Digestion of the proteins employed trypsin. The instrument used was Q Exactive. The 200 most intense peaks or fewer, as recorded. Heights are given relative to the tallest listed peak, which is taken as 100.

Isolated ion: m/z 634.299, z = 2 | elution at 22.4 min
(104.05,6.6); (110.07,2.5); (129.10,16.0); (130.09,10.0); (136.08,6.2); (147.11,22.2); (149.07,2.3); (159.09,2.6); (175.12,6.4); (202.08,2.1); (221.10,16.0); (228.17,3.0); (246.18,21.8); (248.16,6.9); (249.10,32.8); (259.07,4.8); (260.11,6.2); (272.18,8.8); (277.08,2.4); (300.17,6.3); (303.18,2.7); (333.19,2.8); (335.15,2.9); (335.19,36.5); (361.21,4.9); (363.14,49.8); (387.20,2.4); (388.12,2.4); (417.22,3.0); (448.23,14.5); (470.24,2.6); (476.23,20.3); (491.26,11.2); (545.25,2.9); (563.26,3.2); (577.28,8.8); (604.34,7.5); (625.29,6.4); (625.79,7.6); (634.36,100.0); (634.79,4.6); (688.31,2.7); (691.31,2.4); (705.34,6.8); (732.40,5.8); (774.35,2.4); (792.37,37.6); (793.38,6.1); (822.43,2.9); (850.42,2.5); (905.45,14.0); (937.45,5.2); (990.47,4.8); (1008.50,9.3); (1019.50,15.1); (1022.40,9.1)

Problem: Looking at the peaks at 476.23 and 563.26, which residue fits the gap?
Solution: A gap of 87.03 fits serine (S), residue mass 87.03.

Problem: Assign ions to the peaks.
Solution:
147.11  y(1) +K
246.18  y(2) +V
361.21  y(3) +D
577.28  y(5) +TD
705.34  y(6) +Q
905.45  y(8) +LS
1019.50  y(9) +N
249.10  b(2) +(-17.03)-QH
363.14  b(3) +N
476.23  b(4) +L
563.26  b(5) +S
691.31  b(6) +Q
792.37  b(7) +T
129.10  y(1)-H2O
130.09  y(1)-NH3
228.17  y(2)-H2O
688.31  y(6)-NH3
545.25  b(5)-H2O
774.35  b(7)-H2O
221.10  a(2)
335.15  a(3)
448.23  a(4)
625.29  precursor-H2O++
625.79  precursor-NH3++
110.07  imm(H)
793.38  b(7) isotope

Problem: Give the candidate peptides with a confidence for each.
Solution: (-17.03)-QHNLSQTDDVK, 99%